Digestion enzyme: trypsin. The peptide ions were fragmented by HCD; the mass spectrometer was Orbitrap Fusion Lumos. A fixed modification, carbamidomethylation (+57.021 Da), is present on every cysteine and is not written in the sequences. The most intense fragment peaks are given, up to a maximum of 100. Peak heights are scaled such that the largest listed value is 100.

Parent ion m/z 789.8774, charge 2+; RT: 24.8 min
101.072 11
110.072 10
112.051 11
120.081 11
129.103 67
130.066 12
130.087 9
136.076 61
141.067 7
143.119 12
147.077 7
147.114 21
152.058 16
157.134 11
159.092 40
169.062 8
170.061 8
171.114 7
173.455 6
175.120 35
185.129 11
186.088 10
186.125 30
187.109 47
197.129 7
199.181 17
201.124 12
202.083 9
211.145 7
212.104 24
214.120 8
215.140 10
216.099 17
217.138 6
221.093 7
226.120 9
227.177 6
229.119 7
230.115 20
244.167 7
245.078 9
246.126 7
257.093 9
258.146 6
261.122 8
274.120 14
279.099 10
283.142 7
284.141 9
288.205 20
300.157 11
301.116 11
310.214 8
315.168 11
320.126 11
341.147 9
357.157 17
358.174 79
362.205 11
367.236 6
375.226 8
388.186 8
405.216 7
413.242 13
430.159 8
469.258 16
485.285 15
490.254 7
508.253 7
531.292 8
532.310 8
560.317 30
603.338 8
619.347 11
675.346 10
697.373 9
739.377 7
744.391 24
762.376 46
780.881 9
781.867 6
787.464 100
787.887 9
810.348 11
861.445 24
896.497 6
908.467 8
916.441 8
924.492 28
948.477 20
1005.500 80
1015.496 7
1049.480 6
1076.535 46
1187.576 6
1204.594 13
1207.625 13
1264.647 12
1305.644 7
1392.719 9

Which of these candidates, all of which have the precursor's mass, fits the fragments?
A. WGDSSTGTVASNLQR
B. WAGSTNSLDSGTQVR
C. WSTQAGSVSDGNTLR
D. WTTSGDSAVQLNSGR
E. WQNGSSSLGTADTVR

C, i.e. WSTQAGSVSDGNTLR.

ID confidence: 99%
Marked peaks: 101.072 is Q immonium, 159.092 is W immonium, 175.120 is y(1), 216.099 is int. AGS, 246.126 is a(2), 274.120 is b(2), 288.205 is y(2), 315.168 is int. AGSV, 357.157 is b(3)-H2O, 358.174 is int. TQAG, 388.186 is int. STQA, 485.285 is y(4)-H2O, 560.317 is y(5), 675.346 is y(6), 762.376 is y(7), 780.881 is precursor-H2O(2+), 861.445 is y(8), 948.477 is y(9), 1005.500 is y(10), 1076.535 is y(11), 1187.576 is y(12)-NH3, 1204.594 is y(12), 1305.644 is y(13)